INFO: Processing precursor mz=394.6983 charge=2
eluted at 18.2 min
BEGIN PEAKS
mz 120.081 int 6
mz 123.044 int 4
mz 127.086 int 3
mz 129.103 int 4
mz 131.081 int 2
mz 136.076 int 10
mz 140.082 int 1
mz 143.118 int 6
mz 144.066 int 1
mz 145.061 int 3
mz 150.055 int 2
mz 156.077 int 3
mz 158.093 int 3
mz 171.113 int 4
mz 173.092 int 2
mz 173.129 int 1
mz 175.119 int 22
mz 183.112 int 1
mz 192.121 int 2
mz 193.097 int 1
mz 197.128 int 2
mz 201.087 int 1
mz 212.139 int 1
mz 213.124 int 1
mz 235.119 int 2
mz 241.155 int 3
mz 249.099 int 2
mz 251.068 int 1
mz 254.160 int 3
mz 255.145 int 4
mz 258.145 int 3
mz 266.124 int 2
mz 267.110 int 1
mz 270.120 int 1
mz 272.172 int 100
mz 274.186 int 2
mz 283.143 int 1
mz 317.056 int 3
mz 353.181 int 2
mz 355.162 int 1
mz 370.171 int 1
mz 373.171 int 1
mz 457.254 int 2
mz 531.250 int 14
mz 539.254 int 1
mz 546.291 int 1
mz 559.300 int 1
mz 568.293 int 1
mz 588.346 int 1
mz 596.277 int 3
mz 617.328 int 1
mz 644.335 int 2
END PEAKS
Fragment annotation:
175.119: y1
272.172: y2
531.250: y5
644.335: y6
145.061: b2
258.145: b3
158.093: y1-NH3
254.160: y2-H2O
255.145: y2-NH3
370.171: y3-NH3
143.118: int GI-CO
171.113: int GI
373.171: int IGSD
Peptide: SGIGSDPR
Probability: 0.90
Chemical formula: C31H53N11O13 | Error: -0.5 ppm | Intensity explained: 67% | Source protein: UDP-glucose 6-dehydrogenase (GCM10007049_33800, A0A918Q952) | Protein positions: 243-250 | Protein's organism: Echinicola pacifica | Observed mass: 787.382 Da

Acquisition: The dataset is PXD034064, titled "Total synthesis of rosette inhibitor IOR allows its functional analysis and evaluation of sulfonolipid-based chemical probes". enzyme=trypsin.